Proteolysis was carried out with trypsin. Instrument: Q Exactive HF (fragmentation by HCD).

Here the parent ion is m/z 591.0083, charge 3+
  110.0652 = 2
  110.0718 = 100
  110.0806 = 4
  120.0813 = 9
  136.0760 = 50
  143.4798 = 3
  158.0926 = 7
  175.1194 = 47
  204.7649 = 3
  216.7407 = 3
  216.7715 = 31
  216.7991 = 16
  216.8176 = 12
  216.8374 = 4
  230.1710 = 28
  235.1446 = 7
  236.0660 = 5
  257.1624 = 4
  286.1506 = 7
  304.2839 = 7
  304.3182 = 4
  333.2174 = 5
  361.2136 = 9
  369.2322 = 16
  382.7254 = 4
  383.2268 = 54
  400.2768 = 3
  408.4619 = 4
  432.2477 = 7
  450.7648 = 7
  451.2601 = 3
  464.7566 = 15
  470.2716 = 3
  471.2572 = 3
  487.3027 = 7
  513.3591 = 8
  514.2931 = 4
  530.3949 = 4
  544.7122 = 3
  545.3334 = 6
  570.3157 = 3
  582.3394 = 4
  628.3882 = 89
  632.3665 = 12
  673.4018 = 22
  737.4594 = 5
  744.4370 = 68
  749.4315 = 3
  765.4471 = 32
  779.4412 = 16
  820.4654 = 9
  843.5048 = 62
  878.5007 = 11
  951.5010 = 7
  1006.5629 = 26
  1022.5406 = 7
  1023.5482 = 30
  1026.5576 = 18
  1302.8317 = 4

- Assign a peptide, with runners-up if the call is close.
  [TMT6plex]-LGIDHYVASVNVVR - 99%

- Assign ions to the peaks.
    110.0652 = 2 unknown
  110.0718 = 100 H immonium
  110.0806 = 4 unknown
  120.0813 = 9 unknown
  136.0760 = 50 Y immonium
  143.4798 = 3 unknown
  158.0926 = 7 y(1)-NH3
  175.1194 = 47 y(1)
  204.7649 = 3 unknown
  216.7407 = 3 unknown
  216.7715 = 31 unknown
  216.7991 = 16 unknown
  216.8176 = 12 unknown
  216.8374 = 4 unknown
  230.1710 = 28 intact tag
  235.1446 = 7 unknown
  236.0660 = 5 unknown
  257.1624 = 4 y(2)-NH3
  286.1506 = 7 unknown
  304.2839 = 7 unknown
  304.3182 = 4 unknown
  333.2174 = 5 unknown
  361.2136 = 9 unknown
  369.2322 = 16 unknown
  382.7254 = 4 unknown
  383.2268 = 54 b(5)++
  400.2768 = 3 b(2)
  408.4619 = 4 unknown
  432.2477 = 7 unknown
  450.7648 = 7 unknown
  451.2601 = 3 unknown
  464.7566 = 15 b(6)++
  470.2716 = 3 y(4)-NH3
  471.2572 = 3 unknown
  487.3027 = 7 y(4)
  513.3591 = 8 b(3)
  514.2931 = 4 b(7)++
  530.3949 = 4 unknown
  544.7122 = 3 unknown
  545.3334 = 6 unknown
  570.3157 = 3 unknown
  582.3394 = 4 unknown
  628.3882 = 89 b(4)
  632.3665 = 12 unknown
  673.4018 = 22 y(6)
  737.4594 = 5 unknown
  744.4370 = 68 y(7)
  749.4315 = 3 unknown
  765.4471 = 32 b(5)
  779.4412 = 16 unknown
  820.4654 = 9 unknown
  843.5048 = 62 y(8)
  878.5007 = 11 unknown
  951.5010 = 7 unknown
  1006.5629 = 26 y(9)
  1022.5406 = 7 unknown
  1023.5482 = 30 unknown
  1026.5576 = 18 unknown
  1302.8317 = 4 unknown

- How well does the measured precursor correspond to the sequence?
  We calculate m/z 591.0070, so the error is +2.2 ppm.

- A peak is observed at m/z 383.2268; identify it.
  Peak at m/z 383.2268, assigned b(5)++: the first 5 residues (LGIDH), charge 2+.